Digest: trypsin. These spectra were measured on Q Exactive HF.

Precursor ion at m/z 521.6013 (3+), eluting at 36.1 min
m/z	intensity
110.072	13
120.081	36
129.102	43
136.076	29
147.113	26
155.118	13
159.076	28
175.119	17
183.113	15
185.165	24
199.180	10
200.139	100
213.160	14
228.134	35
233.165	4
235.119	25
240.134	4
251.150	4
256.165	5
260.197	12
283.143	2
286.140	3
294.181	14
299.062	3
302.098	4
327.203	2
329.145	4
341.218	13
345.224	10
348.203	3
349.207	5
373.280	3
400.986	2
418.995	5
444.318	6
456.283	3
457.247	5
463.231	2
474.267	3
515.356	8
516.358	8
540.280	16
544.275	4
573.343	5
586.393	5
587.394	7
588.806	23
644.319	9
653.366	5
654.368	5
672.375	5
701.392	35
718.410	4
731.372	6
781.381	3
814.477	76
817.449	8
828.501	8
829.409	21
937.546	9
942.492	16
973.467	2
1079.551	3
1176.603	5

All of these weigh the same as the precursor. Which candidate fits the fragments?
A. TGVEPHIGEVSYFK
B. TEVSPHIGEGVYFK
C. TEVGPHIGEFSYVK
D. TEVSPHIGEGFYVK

A fits best. b and y ions matched to peaks: 12 for A, 4 for B, 8 for C and 2 for D.

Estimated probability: 99%
Assigned peaks:
110.072 → imm H
120.081 → imm F
129.102 → y1-H2O
136.076 → imm Y
147.113 → y1
159.076 → b2
240.134 → b3-H2O
286.140 → internal GVE
294.181 → y2
348.203 → internal PHI
457.247 → y3
463.231 → internal VEPH
540.280 → y9++
544.275 → y4
588.806 → y10++
644.319 → y11-H2O++
731.372 → y13++
829.409 → y7
942.492 → y8
1079.551 → y9
1176.603 → y10